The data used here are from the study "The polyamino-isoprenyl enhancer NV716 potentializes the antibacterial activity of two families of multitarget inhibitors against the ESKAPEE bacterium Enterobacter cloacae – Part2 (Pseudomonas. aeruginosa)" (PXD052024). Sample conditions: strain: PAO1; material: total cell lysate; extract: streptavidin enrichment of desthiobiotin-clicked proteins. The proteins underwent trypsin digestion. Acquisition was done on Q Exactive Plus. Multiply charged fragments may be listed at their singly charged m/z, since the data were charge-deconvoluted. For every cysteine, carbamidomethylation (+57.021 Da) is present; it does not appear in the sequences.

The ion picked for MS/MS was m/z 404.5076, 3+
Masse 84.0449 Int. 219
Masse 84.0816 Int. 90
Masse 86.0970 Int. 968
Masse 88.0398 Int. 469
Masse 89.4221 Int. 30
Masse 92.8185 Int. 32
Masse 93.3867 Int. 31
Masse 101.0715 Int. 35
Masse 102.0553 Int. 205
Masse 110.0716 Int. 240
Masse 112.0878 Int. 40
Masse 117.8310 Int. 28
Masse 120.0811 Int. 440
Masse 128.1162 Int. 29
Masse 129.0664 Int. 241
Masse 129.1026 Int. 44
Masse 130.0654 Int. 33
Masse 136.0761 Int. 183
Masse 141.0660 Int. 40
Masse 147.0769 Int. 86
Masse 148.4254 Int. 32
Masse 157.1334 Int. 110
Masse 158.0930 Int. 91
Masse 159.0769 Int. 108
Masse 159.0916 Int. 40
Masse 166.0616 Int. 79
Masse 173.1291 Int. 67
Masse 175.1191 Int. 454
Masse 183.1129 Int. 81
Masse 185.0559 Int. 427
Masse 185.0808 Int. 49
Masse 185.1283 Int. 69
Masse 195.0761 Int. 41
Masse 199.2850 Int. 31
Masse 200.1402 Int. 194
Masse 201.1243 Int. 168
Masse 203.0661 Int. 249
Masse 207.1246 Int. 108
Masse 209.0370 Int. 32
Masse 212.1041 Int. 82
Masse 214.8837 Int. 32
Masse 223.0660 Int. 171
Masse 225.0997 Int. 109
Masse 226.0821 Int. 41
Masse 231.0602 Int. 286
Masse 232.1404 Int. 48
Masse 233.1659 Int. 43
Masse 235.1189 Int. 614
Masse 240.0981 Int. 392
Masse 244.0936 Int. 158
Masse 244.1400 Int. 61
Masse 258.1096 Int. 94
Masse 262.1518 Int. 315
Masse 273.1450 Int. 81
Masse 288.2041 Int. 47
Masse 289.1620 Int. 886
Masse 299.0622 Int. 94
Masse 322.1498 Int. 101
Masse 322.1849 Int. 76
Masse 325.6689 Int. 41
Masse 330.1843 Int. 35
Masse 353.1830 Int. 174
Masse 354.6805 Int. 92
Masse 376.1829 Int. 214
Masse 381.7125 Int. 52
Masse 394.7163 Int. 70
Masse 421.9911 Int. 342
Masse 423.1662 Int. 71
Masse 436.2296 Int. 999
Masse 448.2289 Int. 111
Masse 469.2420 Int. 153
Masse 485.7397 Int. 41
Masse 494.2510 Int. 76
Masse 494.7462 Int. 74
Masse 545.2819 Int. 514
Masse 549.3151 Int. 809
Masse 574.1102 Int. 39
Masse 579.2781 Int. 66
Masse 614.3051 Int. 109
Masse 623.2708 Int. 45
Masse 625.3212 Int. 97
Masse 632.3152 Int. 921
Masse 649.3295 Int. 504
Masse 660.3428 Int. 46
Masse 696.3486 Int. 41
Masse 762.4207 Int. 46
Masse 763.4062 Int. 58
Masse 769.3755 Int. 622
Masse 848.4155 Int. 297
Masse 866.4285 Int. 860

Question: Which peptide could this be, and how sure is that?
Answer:
1. DDDPHSPWSR, probability 0.99

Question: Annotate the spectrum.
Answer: {"y(5)+": 632.3152, "y(7)+": 866.4285, "y(6)+": 769.3755, "y(4)+": 545.2819, "a(1)+": 88.0398, "y(1)+": 175.1191, "y(2)+": 262.1518, "y(7)-H2O+": 848.4155, "b(2)+": 231.0602, "a(2)+": 203.0661, "imm H": 110.0716, "y(6)-H2O++": 376.1829, "y(3)+": 448.2289, "y(5)-H2O+": 614.3051, "internal PHS": 322.1498, "y(1)-NH3+": 158.0930, "y(4)++": 273.1450, "y(2)-H2O+": 244.1400, "imm W": 159.0916, "imm R-NH3": 112.0878}